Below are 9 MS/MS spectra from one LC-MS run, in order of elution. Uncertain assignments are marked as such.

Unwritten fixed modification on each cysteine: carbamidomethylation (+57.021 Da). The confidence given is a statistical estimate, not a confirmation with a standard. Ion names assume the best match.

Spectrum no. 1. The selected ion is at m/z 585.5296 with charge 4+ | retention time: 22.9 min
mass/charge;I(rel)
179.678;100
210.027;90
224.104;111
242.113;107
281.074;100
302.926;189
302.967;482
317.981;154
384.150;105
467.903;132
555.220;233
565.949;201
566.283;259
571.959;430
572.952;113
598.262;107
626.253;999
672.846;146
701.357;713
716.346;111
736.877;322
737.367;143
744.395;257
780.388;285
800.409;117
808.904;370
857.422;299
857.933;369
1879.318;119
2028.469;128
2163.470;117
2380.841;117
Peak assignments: internal-PGS-H2O 224.104; internal-PGS 242.113; y14+++ 467.903; b5 555.220; y18+++ 571.959; b6 626.253; y13++ 672.846; y14++ 701.357; y15++ 736.877; y7 744.395; y16++ 780.388; y17++ 808.904; y18++ 857.422
Candidate sequences:
* SHESNAPGSAGGQASEKPREGTGK (highly likely)
Modifications: none; Precursor error: -0.2 ppm; Source protein: Mitotic deacetylase-associated SANT domain protein (MIDEAS, Q6PJG2); Protein positions: 988-1011; Order not shown by the fragments: S1-N5, G12-K17, P18-K24

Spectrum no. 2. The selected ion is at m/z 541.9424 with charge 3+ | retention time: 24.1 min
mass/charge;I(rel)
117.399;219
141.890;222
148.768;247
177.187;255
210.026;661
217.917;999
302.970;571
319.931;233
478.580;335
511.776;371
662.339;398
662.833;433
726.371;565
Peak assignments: y8++ 511.776; y11++ 662.339; y12++ 726.371
Candidate sequences:
* TAQVSDERKSYSPR (about even)

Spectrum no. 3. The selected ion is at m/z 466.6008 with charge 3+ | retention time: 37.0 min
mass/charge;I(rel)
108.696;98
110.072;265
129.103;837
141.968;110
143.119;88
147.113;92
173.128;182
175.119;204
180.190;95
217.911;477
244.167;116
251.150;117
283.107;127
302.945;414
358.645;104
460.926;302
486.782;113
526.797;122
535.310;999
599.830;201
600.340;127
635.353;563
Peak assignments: y1 175.119; precursor-NH3+++ 460.926; y8++ 486.782; y9-NH3++ 526.797; y9++ 535.310; y10++ 599.830; y11++ 635.353
Candidate sequences:
* KAEPEALQSLRR (highly likely)
Modifications: none; Precursor error: +1.4 ppm; Source protein: MSL complex subunit 3 (MSL3, Q8N5Y2); Protein positions: 339-350; Order not shown by the fragments: E5-R11

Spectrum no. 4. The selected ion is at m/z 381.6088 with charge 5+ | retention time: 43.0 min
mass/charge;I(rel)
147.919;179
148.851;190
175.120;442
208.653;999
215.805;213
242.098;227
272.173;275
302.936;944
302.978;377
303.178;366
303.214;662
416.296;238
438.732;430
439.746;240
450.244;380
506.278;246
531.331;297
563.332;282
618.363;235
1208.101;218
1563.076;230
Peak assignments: y1 175.120; y3++ 208.653; y2 303.214; y3 416.296; y7-NH3++ 438.732; b8++ 506.278; y4 531.331; y5 618.363
Candidate sequences:
* MERPKIQQQFSDLKR (highly likely)
Modifications: none; Precursor error: -1.1 ppm; Source protein: Pre-mRNA-processing factor 6 (PRPF6, O94906); Protein positions: 133-147; Order not shown by the fragments: M1-Q8, Q9-F10

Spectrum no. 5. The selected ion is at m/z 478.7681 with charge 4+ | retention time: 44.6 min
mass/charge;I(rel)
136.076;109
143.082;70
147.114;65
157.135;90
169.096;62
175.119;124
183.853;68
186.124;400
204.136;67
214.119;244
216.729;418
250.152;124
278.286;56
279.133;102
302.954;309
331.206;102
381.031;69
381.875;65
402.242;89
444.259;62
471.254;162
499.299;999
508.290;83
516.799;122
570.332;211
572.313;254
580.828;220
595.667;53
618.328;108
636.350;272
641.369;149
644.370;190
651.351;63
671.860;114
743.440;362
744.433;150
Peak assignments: internal-AA 143.082; internal-AP 169.096; y1 175.119; y4++ 250.152; b10+++ 381.875; y3 402.242; b8++ 444.259; b5 471.254; y4 499.299; b9++ 508.290; y5 570.332; b10++ 572.313; b6 618.328; b11++ 636.350; y6 641.369; b12++ 671.860
Candidate sequences:
* KAAEAFLRQQQAAPNLR (almost certain)
Modifications: none; Precursor error: -0.3 ppm; Source protein: Ribosome biogenesis protein BMS1 homolog (BMS1, Q14692); Protein positions: 674-690; Order not shown by the fragments: K1-A5, L7-R8, N15-L16

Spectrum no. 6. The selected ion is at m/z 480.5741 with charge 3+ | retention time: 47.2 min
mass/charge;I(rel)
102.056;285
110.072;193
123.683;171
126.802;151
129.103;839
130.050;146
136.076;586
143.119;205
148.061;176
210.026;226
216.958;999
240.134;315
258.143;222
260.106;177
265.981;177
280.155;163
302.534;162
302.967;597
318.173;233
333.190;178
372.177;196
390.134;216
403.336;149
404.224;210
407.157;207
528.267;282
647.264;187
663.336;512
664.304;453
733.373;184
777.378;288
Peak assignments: immonium E 102.056; y1-H2O 130.050; immonium Y 136.076; y1 148.061; internal-EEL 372.177; y3-NH3 390.134; y3 407.157; y5-NH3 647.264; b5 663.336; y5 664.304; y6 777.378
Candidate sequences:
* YKEELIEKMQE (highly likely)
Modifications: none; Precursor error: -0.6 ppm; Source protein: Ribosomal protein uL24-like (RPL26L1, Q9UNX3); Protein positions: 135-145; Order not shown by the fragments: Y1-L5, E7-K8, M9-Q10

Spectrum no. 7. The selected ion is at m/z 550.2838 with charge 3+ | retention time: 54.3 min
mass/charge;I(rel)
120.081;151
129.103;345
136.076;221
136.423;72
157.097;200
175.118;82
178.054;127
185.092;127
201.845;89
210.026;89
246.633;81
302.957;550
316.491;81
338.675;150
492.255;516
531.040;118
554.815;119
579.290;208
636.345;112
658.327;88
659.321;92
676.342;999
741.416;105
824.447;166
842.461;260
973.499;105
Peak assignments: immonium Y 136.076; internal-PS-CO 157.097; y1 175.118; internal-PS 185.092; y4++ 246.633; y6++ 338.675; y4 492.255; y5 579.290; y6-H2O 658.327; y6-NH3 659.321; y6 676.342; b6 741.416; b7-H2O 824.447; b7 842.461; b8 973.499
Candidate sequences:
* KLQLEETMPSPYGR (highly likely)
Modifications: none; Precursor error: +0.3 ppm; Source protein: DNA topoisomerase 2-beta (TOP2B, Q02880); Protein positions: 1227-1240; Order not shown by the fragments: K1-E6, P11-G13

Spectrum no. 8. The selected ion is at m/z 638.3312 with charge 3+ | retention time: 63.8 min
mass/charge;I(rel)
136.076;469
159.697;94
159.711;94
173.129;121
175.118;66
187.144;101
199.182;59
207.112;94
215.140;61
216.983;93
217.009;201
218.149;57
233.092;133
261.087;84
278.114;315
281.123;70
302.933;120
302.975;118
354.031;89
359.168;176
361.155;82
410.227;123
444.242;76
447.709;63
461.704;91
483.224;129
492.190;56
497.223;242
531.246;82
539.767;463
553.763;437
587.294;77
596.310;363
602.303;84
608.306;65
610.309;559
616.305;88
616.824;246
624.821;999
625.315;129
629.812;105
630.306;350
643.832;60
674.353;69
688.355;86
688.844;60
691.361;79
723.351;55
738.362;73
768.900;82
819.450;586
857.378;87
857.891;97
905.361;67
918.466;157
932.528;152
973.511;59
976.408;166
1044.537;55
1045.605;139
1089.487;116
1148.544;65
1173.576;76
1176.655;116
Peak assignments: immonium Y 136.076; b2-NH3 261.087; b2 278.114; b3-H2O 359.168; internal-SCI 361.155; y6++ 410.227; internal-SCIM 492.190; y12++ 768.900; y6 819.450; y7 932.528; y8 1045.605; b10-H2O 1173.576; y9 1176.655
Candidate sequences:
* YNVSCIMILPQYQRK (highly likely)
Modifications: only the fixed ones; Precursor error: +1.0 ppm; Source protein: Histone acetyltransferase KAT6A (KAT6A, Q92794); Protein positions: 642-656; Order not shown by the fragments: Y1-N2, S4-I6, P10-K15

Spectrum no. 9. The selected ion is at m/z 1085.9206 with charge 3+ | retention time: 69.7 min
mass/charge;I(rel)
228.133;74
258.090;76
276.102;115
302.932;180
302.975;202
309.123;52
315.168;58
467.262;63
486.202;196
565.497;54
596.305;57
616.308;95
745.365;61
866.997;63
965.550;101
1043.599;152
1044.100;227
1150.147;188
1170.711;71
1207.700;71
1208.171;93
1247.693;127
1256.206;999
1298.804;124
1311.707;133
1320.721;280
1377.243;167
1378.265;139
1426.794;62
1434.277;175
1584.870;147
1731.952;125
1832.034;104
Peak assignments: internal-LN 228.133; b3-H2O 258.090; b3 276.102; b5-NH3 486.202; b6 616.308; b7 745.365; y17++ 965.550; y19++ 1043.599; y19++ isotope 1044.100; y21++ 1150.147; y10 1170.711; y23-NH3++ 1247.693; y23++ 1256.206; y11 1298.804; y24-H2O++ 1311.707; y24++ 1320.721; y25++ 1377.243; y26++ 1434.277; y14 1584.870; y15 1731.952
Candidate sequences:
* GMSLNLEPDNVGVVVFGNDKLIKEGDIVKR (highly likely)
Modifications: none; Precursor error: +2.0 ppm; Source protein: ATP synthase F(1) complex subunit alpha, mitochondrial (ATP5F1A, P25705); Protein positions: 104-133; Order not shown by the fragments: G1-S3, P8-D9, N10-V11, G12-V13, G17-D19, L21-R30

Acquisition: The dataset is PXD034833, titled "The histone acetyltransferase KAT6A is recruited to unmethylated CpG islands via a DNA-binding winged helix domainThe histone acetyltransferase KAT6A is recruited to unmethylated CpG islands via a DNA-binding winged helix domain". Sample species: Homo sapiens. Digestion enzyme: trypsin. The measurements used Q Exactive HF as the mass spectrometer and HCD for fragmentation.